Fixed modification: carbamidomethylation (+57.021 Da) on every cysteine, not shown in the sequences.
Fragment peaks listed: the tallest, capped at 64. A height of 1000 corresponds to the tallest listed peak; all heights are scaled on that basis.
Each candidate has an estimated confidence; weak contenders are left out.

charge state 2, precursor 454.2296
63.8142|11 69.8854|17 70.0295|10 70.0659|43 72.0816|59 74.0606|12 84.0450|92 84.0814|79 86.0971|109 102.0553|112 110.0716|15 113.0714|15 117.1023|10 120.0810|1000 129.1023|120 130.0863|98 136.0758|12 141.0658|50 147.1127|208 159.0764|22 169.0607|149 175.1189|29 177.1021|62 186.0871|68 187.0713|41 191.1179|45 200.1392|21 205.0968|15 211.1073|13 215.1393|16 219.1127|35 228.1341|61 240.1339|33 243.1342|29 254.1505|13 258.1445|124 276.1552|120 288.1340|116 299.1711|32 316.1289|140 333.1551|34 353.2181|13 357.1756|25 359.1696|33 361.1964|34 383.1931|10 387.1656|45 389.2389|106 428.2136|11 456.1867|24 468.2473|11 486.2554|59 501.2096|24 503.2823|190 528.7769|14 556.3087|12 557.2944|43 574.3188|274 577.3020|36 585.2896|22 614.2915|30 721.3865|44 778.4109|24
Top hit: EGFANLEK (confidence 0.99)
Monoisotopic mass: 906.4447 Da; Precursor mass error: -0.1 ppm; Matched intensity: 86%; Bonds covered: 7 of 7; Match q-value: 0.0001; Neutral mass: 906.445 Da
Peak labels: 147.11 = y1, 276.16 = y2, 389.24 = y3, 503.28 = y4, 574.32 = y5, 721.39 = y6, 361.20 = y6++, 778.41 = y7, 187.07 = b2, 129.10 = y1-H2O, 130.09 = y1-NH3, 258.14 = y2-H2O, 486.26 = y4-NH3, 556.31 = y5-H2O, 557.29 = y5-NH3, 169.06 = b2-H2O, 316.13 = b3-H2O, 387.17 = b4-H2O, 501.21 = b5-H2O, 614.29 = b6-H2O, 102.06 = a1, 159.08 = a2, 177.10 = int GF-CO, 186.09 = int AN, 191.12 = int FA-CO, 200.14 = int NL-CO, 205.10 = int GF, 215.14 = int LE-CO, 219.11 = int FA, 228.13 = int NL, 243.13 = int LE, 299.17 = int ANL, 333.16 = int FAN, 357.18 = int NLE, 428.21 = int ANLE, 84.05 = imm. E-H2O, 84.08 = imm. K-NH3, 86.10 = imm. L/I, 120.08 = imm. F

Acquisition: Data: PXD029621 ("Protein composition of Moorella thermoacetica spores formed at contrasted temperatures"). Sample species: Moorella thermoacetica ATCC 39073. Spores lysed by bead beating, proteins given a short SDS-PAGE migration and in-gel trypsin digestion; nanoLC C18 75-min gradient on a Q Exactive Plus, data-dependent HCD, label-free spectral counting. Recorded for this sample: strain: ATCC 39073; material: spores; treatment: sporulation at 55 °C; medium: meat liver agar; extract: total spore protein extract. The protease here was trypsin. Acquisition details: instrument Exactive Plus, fragmentation HCD.